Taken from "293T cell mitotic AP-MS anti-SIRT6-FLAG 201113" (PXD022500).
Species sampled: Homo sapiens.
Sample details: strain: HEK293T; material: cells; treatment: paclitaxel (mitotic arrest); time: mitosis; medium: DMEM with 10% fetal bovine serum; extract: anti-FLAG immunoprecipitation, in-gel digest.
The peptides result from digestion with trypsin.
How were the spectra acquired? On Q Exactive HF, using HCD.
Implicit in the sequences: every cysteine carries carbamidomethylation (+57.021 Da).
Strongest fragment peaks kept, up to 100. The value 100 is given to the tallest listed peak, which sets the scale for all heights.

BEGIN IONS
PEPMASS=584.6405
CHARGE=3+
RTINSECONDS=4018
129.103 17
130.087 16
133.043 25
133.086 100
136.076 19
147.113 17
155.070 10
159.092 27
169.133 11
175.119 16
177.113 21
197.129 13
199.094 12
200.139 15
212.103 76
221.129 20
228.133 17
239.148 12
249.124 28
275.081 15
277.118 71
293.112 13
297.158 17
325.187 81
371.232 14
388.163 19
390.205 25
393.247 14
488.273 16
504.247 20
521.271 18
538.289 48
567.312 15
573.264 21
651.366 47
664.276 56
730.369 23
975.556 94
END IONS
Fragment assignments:
129.103	y1-H2O
130.087	y1-NH3
133.043	C(cam) immonium
136.076	Y immonium
147.113	y1
200.139	int IN-CO
212.103	int PN
228.133	int IN
249.124	a2
275.081	int NC
277.118	b2
293.112	int EY
325.187	int IPN
388.163	int INC
390.205	b3
488.273	y8++
504.247	b4
538.289	y4
567.312	int PNLIE
651.366	y5
664.276	b5
975.556	y8
Ranked matches:
#1 FEINCIPNLIEYVK: 0.99
Chemical formula: C81H126N18O23S
Monoisotopic mass: 1750.8964 Da
Precursor mass error: +1.9 ppm
Backbone bonds with an ion: 8 of 13
Source protein: Protein virilizer homolog (VIRMA, Q69YN4)
Position in protein: 903-916
Taxon: Homo sapiens
Observed mass: 1750.900 Da
Residues whose order the peaks leave open: F1-E2, P7-L9, E11-V13